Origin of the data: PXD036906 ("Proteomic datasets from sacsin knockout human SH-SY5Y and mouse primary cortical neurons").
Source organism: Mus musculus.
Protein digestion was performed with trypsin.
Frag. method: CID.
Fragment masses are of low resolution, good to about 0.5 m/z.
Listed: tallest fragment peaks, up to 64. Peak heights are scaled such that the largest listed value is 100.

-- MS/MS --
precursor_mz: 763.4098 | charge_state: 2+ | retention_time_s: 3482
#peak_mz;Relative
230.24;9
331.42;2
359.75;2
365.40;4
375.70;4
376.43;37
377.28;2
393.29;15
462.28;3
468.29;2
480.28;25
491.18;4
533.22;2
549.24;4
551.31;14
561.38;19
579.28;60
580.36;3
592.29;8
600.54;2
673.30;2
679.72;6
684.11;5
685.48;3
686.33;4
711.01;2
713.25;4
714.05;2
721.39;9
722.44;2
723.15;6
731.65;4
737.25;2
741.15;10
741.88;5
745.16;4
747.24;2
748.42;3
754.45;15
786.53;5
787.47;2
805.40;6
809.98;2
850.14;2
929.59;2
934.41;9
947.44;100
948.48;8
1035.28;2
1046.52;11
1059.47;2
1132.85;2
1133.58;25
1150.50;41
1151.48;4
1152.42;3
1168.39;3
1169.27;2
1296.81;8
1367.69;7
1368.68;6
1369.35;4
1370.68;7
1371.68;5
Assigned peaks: 376.43 (y1 +K[TMT6plex]), 491.18 (y2 +D), 592.29 (y3 +T), 721.39 (y4 +E), 947.44 (y6 +PE), 1046.52 (y7 +V), 1133.58 (y8 +S), 393.29 (b1 +[TMT6plex]-Y), 480.28 (b2 +S), 579.28 (b3 +V), 805.40 (b5 +PE), 934.41 (b6 +E), 1150.50 (b8 +TD), 462.28 (b2-18), 561.38 (b3-18), 551.31 (a3), 754.45 (p-18^2), 377.28 (y1 iso1), 580.36 (b3 iso1), 722.44 (y4 iso1), 948.48 (y6 iso1), 1151.48 (b8 iso1)
Likeliest peptide: [TMT6plex]-YSVPEETDK[TMT6plex] [confident]
PTMs: a TMT 6/10/11-plex tag on the N-terminus and a TMT 6/10/11-plex tag on K9
Molecular formula: C62[13C]8H110N12[15N]2O23
Calculated monoisotopic mass: 1524.8077 Da
Precursor mass error: -1.8 ppm
Intensity explained: 73%
Bond coverage: 7 of 8